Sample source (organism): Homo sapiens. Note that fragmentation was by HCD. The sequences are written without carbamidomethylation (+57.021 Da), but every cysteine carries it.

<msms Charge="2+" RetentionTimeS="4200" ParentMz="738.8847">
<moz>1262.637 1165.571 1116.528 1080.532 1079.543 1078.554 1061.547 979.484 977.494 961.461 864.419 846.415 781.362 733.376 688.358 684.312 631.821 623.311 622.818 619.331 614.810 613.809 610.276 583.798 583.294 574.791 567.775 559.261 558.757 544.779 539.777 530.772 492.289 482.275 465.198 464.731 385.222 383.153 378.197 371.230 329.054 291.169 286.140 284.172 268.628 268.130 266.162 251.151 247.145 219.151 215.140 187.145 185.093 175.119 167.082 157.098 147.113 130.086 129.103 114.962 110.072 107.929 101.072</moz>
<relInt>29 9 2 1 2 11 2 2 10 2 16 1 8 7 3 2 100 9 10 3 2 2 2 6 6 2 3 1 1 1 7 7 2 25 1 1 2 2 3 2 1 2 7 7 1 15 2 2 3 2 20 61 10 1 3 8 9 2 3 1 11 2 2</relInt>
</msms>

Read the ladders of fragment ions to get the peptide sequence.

Precursor m/z 738.8847 at 2+ works out to 1475.755 Da neutral mass.

Reading the y ions from the C-terminus, with water plus a proton (19.018) as the start:
y1 147.113: +128.095 = K
y2 284.172: +137.059 = H
y3 385.222: +101.050 = T
y4 482.275: +97.053 = P
y5 619.331: +137.056 = H
y6 733.376: +114.045 = N
y7 864.419: +131.043 = M
y8 977.494: +113.075 = L/I
y9 1078.554: +101.060 = T
y10 1165.571: +87.017 = S
y11 1262.637: +97.066 = P
MH+ minus the last y ion: 214.13 = a gap that fits L/I + T (order open)

These singly charged ions give only part of the sequence: <gap 214.13>PSTLMNHPTHK. Mass does not tell L from I, so L stands for either.

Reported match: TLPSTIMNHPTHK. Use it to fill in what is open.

The gap of 214.13 is TL, calculated 214.132.
The whole peptide comes to 1475.755 Da, against 1475.755 measured.

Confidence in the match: very high, 99%
Ion assignments:
| m/z | ion |
|---|---|
| 110.072 | immonium H |
| 129.103 | y1-H2O |
| 130.086 | y1-NH3 |
| 147.113 | y1 |
| 157.098 | int. PS-CO |
| 167.082 | int. PS-H2O |
| 185.093 | int. PS |
| 187.145 | a2 |
| 215.140 | b2 |
| 266.162 | y2-H2O |
| 268.130 | int. PST-H2O |
| 284.172 | y2 |
| 286.140 | int. PST |
| 383.153 | int. MNH |
| 385.222 | y3 |
| 482.275 | y4 |
| 530.772 | y9-H2O++ |
| 539.777 | y9++ |
| 583.294 | y10++ |
| 583.798 | y10++ 13C |
| 619.331 | y5 |
| 622.818 | y11-H2O++ |
| 623.311 | y11-NH3++ |
| 631.821 | y11++ |
| 688.358 | y12++ |
| 733.376 | y6 |
| 846.415 | y7-H2O |
| 864.419 | y7 |
| 977.494 | y8 |
| 1078.554 | y9 |
| 1165.571 | y10 |
| 1262.637 | y11 |